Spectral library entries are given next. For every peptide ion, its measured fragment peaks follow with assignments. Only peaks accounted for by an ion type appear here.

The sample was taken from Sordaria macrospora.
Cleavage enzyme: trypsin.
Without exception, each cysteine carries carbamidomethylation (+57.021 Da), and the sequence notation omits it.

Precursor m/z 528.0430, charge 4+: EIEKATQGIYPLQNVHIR
175.1190 [10] y1
183.1495 [18] internal-PL-CO
211.1440 [7] internal-PL
215.1391 [10] a2
225.1231 [5] b2-H2O
233.1285 [4] internal-YP-CO
242.1500 [2] internal-LQ
261.1250 [4] internal-YP
288.2038 [6] y2
339.2043 [5] internal-PLQ
375.2073 [6] y6-NH3^2
425.2626 [14] y3
453.2463 [3] internal-PLQN
524.3268 [8] y4
553.3038 [7] b5-H2O
638.3738 [28] y5
654.3434 [6] b6-H2O
749.4078 [5] y6-NH3
766.4347 [50] y6
782.4038 [4] b7-H2O
839.4227 [17] b8-H2O
857.4324 [5] b8
879.5165 [42] y7
952.5034 [4] b9-H2O
959.5431 [12] y8-NH3
976.5682 [100] y8
1122.6079 [3] y9-NH3
1139.6313 [33] y9
Estimated probability: 99%

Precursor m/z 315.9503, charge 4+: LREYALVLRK
102.0551 [8] imm E
112.0871 [4] imm R-NH3
129.1023 [8] y1-H2O
130.0866 [3] y1-NH3
136.0756 [65] imm Y
147.1133 [3] y1
157.1332 [31] internal-AL-CO
185.1284 [10] internal-AL
185.1645 [22] internal-LV-CO
207.1133 [2] internal-YA-CO
208.6520 [2] y3^2
213.1595 [7] internal-LV
235.1084 [2] internal-YA
253.1656 [34] b2-NH3
258.1873 [8] y4^2
270.1924 [19] b2
286.1519 [3] internal-RE
286.1857 [4] y2-NH3
303.2140 [6] y2
369.2620 [8] internal-VLR
371.2407 [16] a3
399.2324 [30] b3
416.2983 [83] y3
431.2032 [4] internal-REY-H2O
449.2143 [8] internal-REY
498.3369 [4] y4-NH3
515.3662 [100] y4
520.2496 [21] internal-REYA
534.3052 [10] a4
544.2852 [4] b4-H2O
562.2953 [22] b4
605.3386 [3] a5
615.3240 [7] b5-H2O
628.4517 [16] y5
633.3336 [21] b5
699.4799 [3] y6
Estimated probability: 99%